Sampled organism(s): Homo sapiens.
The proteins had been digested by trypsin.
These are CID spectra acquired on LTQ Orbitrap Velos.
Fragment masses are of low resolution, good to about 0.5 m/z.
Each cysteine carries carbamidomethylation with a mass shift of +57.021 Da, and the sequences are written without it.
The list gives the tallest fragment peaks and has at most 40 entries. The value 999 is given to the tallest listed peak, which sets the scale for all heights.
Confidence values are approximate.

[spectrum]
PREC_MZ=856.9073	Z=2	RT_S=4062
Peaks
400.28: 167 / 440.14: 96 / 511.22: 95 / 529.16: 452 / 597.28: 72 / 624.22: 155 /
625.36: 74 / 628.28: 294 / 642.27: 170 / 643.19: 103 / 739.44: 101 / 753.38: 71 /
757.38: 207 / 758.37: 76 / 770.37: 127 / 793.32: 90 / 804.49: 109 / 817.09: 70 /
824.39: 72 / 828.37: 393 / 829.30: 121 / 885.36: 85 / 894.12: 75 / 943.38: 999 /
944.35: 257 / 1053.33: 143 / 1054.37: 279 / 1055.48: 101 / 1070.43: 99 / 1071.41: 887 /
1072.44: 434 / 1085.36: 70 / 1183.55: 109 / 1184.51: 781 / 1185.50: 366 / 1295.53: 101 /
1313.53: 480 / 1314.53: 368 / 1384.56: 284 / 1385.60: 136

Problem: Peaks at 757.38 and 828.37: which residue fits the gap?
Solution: Gap 70.99: alanine (A), residue mass 71.04.

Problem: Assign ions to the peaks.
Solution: y4 or b5 (400.28), y5-H2O or b6-H2O (511.22), b6 or y5 (529.16), b7-H2O (624.22), b7-H2O isotope (625.36), y6 (628.28), b7 (642.27), b8-NH3 (753.38), y7 (757.38), y7 isotope (758.37), b8 (770.37), y15++ (793.32), y8 (828.37), y8 isotope (829.30), b9 (885.36), y9 (943.38), y9 isotope (944.35), y10-NH3 (1054.37), y10-NH3 isotope (1055.48), y10 (1071.41), y10 isotope (1072.44), b11 (1085.36), y11 (1184.51), y11 isotope (1185.50), b13-H2O or y12-H2O (1295.53), y12 (1313.53), y12 isotope (1314.53), y13 (1384.56), y13 isotope (1385.60)

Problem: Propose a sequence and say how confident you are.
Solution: {"AGEAAELQDAEVESSAK[Label:13C(6)15N(2)]": 0.99}

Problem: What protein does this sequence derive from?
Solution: Opioid growth factor receptor (OGFR, Q9NZT2), residues 657 to 673.